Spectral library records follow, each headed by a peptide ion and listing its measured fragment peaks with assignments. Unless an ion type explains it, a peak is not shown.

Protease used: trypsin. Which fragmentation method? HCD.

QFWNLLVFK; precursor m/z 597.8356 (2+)
120.08 = 72% imm. F
129.10 = 35% y1-H2O
130.09 = 26% y1-NH3
147.11 = 48% y1
159.09 = 100% imm. W
185.17 = 4% int. LV-CO
213.16 = 5% int. LV
227.18 = 6% int. LL
228.14 = 10% int. NL
248.14 = 33% a2
258.12 = 15% b2-H2O
259.11 = 5% b2-NH3
276.14 = 8% b2
276.17 = 8% y2-H2O
294.18 = 64% y2
301.13 = 24% int. WN
341.22 = 16% int. NLL
393.25 = 26% y3
414.22 = 15% int. WNL
440.29 = 8% int. NLLV
445.19 = 10% b3-NH3
451.76 = 4% y7-NH3++
506.34 = 17% y4
527.30 = 5% int. WNLL
558.25 = 12% b4-H2O
559.24 = 13% b4-NH3
588.83 = 9% parent-H2O++
619.42 = 11% y5
671.33 = 28% b5-H2O
716.44 = 5% y6-NH3
733.46 = 23% y6
784.42 = 24% b6-H2O
883.49 = 11% b7-H2O
919.55 = 18% y7
Probability correct: 99%

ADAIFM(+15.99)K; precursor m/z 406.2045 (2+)
120.08 = 90% imm. F
129.10 = 82% y1-H2O
130.09 = 37% y1-NH3
147.11 = 100% y1
159.08 = 60% a2
187.07 = 66% b2
230.15 = 22% y2-CH4SO
258.11 = 21% b3
294.15 = 38% y2
300.16 = 14% int. DAI
332.20 = 11% int. AIF
377.22 = 52% y3-CH4SO
441.22 = 60% y3
490.31 = 16% y4-CH4SO
554.30 = 15% y4
561.34 = 33% y5-CH4SO
625.34 = 19% y5
676.37 = 16% y6-CH4SO
Probability correct: 98%